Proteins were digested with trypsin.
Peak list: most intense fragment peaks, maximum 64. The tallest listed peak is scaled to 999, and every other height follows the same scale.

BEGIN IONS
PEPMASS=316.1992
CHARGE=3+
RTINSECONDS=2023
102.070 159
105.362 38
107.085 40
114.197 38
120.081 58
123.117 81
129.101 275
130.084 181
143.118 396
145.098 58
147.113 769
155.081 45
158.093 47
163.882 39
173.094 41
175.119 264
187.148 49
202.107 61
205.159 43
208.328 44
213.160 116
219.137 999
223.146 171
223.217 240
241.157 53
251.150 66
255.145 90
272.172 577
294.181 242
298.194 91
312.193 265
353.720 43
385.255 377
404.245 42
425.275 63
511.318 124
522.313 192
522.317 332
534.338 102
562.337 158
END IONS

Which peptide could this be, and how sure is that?
(+26.02)-ITALHLPR
Confidence: 0.90

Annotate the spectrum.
[(158.093, "y1-NH3"), (175.119, "y1"), (213.160, "a2"), (223.146, "b2-H2O"), (241.157, "b2"), (255.145, "y2-NH3"), (272.172, "y2"), (294.181, "b3-H2O"), (312.193, "b3"), (353.720, "y6++"), (385.255, "y3"), (404.245, "y7++"), (425.275, "b4"), (522.313, "y4"), (534.338, "a5"), (562.337, "b5")]

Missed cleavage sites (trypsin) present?
Zero missed sites.